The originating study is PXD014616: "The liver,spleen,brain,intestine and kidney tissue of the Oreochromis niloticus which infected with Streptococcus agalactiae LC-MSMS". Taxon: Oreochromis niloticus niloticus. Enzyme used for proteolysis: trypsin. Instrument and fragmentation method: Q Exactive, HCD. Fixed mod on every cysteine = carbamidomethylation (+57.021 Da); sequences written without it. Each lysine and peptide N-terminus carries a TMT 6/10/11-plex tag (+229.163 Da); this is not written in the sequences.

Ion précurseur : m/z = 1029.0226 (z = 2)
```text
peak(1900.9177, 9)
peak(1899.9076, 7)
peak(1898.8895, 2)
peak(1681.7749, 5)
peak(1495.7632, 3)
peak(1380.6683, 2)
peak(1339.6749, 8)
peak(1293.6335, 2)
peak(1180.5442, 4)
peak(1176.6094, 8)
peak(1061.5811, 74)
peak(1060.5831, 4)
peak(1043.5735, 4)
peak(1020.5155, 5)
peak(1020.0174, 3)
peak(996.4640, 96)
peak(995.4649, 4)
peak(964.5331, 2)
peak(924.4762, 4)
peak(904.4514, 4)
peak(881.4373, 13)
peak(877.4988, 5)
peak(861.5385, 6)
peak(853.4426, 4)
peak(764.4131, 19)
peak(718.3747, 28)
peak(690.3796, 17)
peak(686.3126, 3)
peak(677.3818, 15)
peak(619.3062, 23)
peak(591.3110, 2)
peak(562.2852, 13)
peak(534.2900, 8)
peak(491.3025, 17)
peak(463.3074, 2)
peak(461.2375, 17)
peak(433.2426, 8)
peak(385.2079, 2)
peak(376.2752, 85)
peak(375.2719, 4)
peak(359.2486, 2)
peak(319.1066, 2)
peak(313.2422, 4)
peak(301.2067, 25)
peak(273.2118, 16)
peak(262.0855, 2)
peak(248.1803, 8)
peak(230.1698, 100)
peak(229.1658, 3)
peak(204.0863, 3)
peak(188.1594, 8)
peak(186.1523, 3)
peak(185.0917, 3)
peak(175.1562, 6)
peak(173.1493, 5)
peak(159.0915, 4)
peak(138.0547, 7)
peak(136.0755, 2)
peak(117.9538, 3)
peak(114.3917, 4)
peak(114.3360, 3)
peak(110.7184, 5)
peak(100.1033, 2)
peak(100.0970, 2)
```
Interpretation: ACTGVYDPSLSWDK
Assignment confidence: almost certain, 99%
PTMs: only the fixed ones; Chemical formula: C86[13C]8H143N19[15N]2O28S; Calculated mass: 2056.0341 Da; Mass error: -1.7 ppm; Explained intensity: 85%; Bond coverage: 13 of 13; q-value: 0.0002; Precursor neutral mass: 2056.031 Da; Order not fixed by the main ion series: none
Assigned peaks:
136.0755: immonium Y
159.0915: immonium W
185.0917: int PS
230.1698: cleaved tag
262.0855: int CT
273.2118: a1
301.2067: b1
319.1066: int CTG
359.2486: y1-NH3
376.2752: y1
385.2079: int PSLS
433.2426: a2
461.2375: b2
491.3025: y2
534.2900: a3
562.2852: b3
591.3110: a4
619.3062: b4
677.3818: y3
686.3126: int PSLSWD
690.3796: a5
718.3747: b5
764.4131: y4
853.4426: a6
877.4988: y5
881.4373: b6
964.5331: y6
996.4640: b7
1020.0174: parent-H2O^2
1020.5155: parent-NH3^2
1043.5735: y7-H2O
1061.5811: y7
1176.6094: y8
1180.5442: b9
1293.6335: b10
1339.6749: y9
1380.6683: b11
1495.7632: y11
1681.7749: b13